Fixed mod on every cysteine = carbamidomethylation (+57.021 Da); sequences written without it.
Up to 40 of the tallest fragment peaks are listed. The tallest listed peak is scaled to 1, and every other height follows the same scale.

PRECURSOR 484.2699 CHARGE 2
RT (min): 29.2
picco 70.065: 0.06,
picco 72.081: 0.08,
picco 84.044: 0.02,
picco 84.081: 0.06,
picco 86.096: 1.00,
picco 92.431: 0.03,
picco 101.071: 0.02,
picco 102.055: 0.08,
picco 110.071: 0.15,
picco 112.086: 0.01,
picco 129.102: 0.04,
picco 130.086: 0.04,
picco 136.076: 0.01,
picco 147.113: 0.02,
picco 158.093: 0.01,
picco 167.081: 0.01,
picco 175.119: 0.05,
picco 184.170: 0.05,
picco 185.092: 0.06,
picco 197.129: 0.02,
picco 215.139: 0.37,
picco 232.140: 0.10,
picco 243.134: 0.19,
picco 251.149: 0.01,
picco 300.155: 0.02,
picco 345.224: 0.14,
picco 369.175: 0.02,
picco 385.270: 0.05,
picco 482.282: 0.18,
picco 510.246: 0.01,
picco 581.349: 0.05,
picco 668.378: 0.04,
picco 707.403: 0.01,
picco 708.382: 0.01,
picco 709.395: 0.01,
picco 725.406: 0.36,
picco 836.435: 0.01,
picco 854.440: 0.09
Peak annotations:
imm. L/I: 86.096
a2: 215.139
y7: 725.406
b2: 243.134
y4: 482.282
imm. H: 110.071
y3: 345.224
y2: 232.140
y8: 854.440
imm. E: 102.055
imm. V: 72.081
y5: 581.349
y1: 175.119
y6: 668.378
imm. E-H2O: 84.044
b3: 300.155
b4-H2O: 369.175
internal-HL: 251.149
y7-NH3: 708.382
y8-H2O: 836.435
imm. R-NH3: 112.086
y1-NH3: 158.093
Best match: LEGSVHLGR (prob. 0.99)
Bonds covered: 8 of 8; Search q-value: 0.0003; Observed mass: 966.525 Da; Order not shown by the fragments: none

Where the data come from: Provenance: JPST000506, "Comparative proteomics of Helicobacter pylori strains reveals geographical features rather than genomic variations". Experimental condition: organism: Helicobacter pylori. Protease for the digest: trypsin.